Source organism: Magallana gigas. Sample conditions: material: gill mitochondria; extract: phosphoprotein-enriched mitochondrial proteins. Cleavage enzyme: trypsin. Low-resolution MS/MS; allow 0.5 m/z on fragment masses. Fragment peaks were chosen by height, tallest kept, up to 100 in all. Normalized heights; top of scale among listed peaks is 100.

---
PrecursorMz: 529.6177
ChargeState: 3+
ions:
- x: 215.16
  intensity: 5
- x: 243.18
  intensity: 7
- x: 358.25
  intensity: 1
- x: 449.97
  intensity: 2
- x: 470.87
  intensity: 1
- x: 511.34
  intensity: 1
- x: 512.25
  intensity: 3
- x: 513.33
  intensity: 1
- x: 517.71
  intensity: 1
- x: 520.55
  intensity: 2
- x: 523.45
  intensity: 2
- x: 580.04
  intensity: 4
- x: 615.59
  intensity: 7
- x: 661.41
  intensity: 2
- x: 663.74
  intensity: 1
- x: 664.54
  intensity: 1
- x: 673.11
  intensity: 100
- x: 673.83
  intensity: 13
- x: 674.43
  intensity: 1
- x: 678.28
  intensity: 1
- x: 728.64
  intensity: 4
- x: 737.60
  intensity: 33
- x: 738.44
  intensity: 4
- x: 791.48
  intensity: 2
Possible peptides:
1. IEDAIRDLENAISK (very likely)
Modified residues: none
Elemental formula: C67H115N19O25
Explained intensity: 78%
Bond coverage: 5 of 13
Precursor neutral mass: 1585.831 Da
Order taken from the database: R6-K14
Peak assignments: 673.11 y12^2, 737.60 y13^2, 615.59 y11^2, 243.18 b2, 728.64 y13-18^2, 580.04 y10^2, 523.45 y9^2